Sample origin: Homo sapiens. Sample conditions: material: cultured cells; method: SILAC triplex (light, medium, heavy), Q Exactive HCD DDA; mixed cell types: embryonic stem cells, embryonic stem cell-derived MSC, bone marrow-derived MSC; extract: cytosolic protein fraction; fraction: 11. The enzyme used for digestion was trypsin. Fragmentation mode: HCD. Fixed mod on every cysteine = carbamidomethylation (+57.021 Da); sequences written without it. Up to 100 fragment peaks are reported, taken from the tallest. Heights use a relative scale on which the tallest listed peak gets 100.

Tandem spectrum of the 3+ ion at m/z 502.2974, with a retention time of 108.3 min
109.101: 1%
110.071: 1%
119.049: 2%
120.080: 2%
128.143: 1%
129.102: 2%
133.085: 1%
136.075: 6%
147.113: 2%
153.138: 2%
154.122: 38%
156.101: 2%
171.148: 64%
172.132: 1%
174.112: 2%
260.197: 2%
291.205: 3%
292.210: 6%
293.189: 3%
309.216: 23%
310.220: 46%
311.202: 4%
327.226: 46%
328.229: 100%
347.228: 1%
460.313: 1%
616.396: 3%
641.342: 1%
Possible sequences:
1. [Acetyl]-RQKRDYRISLK, 0.75
2. DVSRMRSVLISLK picked at isotope +1, 0.15
More than one peptide fits the precursor and some of the fragments.
Measured neutral mass: 1503.870 Da
Assigned peaks for the first candidate: y1-H2O 129.102; Y immonium 136.075; y1 147.113; y2 260.197; y3 347.228; y4 460.313